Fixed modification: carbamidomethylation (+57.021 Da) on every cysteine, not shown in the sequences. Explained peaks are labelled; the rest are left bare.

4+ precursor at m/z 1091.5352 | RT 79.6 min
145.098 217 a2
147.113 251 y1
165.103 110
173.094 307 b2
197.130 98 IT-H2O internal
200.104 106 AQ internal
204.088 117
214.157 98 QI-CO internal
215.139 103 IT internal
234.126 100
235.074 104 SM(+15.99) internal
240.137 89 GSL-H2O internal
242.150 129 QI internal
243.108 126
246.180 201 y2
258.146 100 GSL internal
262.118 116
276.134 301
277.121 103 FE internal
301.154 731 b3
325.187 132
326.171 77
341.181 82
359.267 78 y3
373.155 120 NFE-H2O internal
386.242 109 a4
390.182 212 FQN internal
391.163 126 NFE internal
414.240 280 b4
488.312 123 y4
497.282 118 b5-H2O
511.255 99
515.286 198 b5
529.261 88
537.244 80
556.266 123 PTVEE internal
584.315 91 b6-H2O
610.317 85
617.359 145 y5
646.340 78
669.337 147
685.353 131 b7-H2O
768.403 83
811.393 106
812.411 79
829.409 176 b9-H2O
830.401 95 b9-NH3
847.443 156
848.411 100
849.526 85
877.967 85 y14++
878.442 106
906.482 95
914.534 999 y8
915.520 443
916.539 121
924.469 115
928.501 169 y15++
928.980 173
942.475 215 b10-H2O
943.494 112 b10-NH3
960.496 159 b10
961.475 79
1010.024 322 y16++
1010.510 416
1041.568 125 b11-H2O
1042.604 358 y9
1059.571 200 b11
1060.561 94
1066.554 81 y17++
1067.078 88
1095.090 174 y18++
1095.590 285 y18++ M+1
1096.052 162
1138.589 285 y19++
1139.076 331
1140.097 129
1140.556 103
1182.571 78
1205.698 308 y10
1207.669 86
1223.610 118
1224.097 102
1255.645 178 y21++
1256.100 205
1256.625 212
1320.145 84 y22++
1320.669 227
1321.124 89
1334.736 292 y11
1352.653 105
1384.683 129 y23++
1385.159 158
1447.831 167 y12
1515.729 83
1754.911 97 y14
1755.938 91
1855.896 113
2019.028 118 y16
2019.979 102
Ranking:
* TAQITSTGSLVFQNFEESM(+15.99)SGIYTCFLEYKPTVEEIVK | 0.99
Modifications: oxidation on M19
Bonds covered: 25 of 37
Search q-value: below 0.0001
Protein: Zona pellucida-binding protein 1 (ZPBP, Q9BS86)
Residues: 116-153
Species: Homo sapiens

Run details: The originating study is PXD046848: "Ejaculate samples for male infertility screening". Species: Homo sapiens. Conditions of this sample: material: spermatozoa; clinical group: healthy normozoospermic fertile. Proteolysis was carried out with trypsin. Note that the instrument was Q Exactive HF.